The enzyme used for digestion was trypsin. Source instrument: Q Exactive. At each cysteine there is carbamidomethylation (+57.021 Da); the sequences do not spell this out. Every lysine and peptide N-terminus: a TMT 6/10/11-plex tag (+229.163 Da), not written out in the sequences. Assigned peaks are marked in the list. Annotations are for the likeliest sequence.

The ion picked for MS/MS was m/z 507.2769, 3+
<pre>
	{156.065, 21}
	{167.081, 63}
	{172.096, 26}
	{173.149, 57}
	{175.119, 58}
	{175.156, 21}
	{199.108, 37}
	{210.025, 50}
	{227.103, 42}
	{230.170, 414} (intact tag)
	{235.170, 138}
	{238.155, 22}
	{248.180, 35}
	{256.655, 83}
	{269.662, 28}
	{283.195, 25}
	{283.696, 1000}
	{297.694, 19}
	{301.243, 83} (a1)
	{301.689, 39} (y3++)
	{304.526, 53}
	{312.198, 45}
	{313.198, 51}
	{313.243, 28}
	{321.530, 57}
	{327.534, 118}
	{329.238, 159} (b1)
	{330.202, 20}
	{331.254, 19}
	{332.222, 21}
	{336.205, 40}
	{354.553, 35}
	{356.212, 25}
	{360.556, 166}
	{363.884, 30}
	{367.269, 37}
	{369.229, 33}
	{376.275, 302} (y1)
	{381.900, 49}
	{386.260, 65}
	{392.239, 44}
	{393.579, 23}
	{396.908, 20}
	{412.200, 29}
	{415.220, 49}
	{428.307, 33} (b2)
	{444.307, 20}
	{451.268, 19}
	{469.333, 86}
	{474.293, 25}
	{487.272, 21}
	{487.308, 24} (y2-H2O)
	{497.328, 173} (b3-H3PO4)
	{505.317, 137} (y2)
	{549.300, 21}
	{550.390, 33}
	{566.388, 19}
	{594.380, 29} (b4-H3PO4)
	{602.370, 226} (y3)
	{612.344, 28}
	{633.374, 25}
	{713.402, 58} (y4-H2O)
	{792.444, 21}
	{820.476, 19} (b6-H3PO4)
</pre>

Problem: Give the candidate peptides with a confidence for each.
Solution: VVS[Phospho]PPEPEK, probability 99%

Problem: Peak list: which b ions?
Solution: b1 and b2.

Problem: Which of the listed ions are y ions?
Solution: y1, y2 and y3.

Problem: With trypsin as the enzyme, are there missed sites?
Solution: No missed cleavages.

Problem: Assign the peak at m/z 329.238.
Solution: The peak at m/z 329.238 is b1: the first residue (V), charge 1+.